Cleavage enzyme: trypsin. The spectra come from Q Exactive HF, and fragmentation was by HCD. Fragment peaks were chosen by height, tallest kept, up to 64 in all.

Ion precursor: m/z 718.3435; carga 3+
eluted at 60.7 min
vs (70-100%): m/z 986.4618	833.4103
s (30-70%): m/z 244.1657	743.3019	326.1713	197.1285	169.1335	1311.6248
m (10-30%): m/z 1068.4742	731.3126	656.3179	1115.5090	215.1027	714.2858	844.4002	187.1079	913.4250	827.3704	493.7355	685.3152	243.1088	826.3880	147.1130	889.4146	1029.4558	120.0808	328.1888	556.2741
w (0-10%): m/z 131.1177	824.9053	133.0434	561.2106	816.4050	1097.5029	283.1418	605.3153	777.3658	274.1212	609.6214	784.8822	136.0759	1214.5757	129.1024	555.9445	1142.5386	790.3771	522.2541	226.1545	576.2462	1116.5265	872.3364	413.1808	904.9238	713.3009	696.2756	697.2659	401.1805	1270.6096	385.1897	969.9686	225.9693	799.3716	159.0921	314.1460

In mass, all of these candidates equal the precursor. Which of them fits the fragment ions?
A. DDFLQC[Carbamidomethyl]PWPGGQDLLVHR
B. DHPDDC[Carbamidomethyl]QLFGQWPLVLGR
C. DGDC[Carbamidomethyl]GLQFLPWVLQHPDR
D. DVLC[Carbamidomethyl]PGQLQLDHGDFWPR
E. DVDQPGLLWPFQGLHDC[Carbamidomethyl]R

Answer: D

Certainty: 0.99
Peak identities: 833.4103 [y14^2], 215.1027 [b2], 187.1079 [a2], 913.4250 [y15^2], 1029.4558 [y8], 120.0808 [imm F], 328.1888 [b3], 824.9053 [y14-NH3^2], 133.0434 [imm C(cam)], 283.1418 [int(PGQ)], 605.3153 [y4], 777.3658 [y6], 784.8822 [y13^2], 1142.5386 [y9], 1270.6096 [y10], 969.9686 [y16^2], 159.0921 [imm W]
Further peaks fit a co-eluting peptide: NQASC[Carbamidomethyl]LGIPVEPGFYYDPK/3 at m/z 719.01, with 147.1130 [y1], 243.1088 [b2], 244.1657 [y2], 314.1460 [b3], 401.1805 [b4], 522.2541 [y4], 561.2106 [b5], 685.3152 [y5], 731.3126 [b7], 844.4002 [b8], 889.4146 [y7], 986.4618 [y8], 1115.5090 [y9], 1214.5757 [y10], 1311.6248 [y11]